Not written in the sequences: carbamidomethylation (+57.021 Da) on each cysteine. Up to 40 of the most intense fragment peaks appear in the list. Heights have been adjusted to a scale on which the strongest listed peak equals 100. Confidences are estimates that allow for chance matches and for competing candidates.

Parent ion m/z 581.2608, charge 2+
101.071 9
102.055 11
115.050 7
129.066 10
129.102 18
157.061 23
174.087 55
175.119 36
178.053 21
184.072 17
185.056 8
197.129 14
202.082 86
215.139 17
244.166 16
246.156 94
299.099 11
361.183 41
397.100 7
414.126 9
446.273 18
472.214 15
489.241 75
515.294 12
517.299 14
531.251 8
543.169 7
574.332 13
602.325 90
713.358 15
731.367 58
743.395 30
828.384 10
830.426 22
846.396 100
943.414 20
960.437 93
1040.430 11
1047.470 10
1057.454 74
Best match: NSNDELQDAR (confidence 0.99)
Chemical formula: C44H72N16O21
Precursor error: +1.1 ppm
Order taken from the database: none
Ions assigned: Q immonium 101.071, E immonium 102.055, a2 174.087, y1 175.119, b2-H2O 184.072, b2-NH3 185.056, b2 202.082, y2 246.156, b3-NH3 299.099, y3 361.183, b4-NH3 414.126, y4-NH3 472.214, y4 489.241, b5-NH3 543.169, y5 602.325, y6-H2O 713.358, y6 731.367, y7-H2O 828.384, y7 846.396, y8-NH3 943.414, y8 960.437, y9 1047.470

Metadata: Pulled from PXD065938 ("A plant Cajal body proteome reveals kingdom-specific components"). This sample is of Nicotiana benthamiana origin. Recorded for this sample: material: leaf nuclear fractions and isolated Cajal bodies; extract: fluorescence-activated sorted nuclei and particles, crosslink reversed; method: label-free, Orbitrap Exploris 480, top20 HCD; pooled peak list. The digest was prepared with trypsin. Where isotope peaks gave a fragment's charge, it was converted to its singly charged m/z.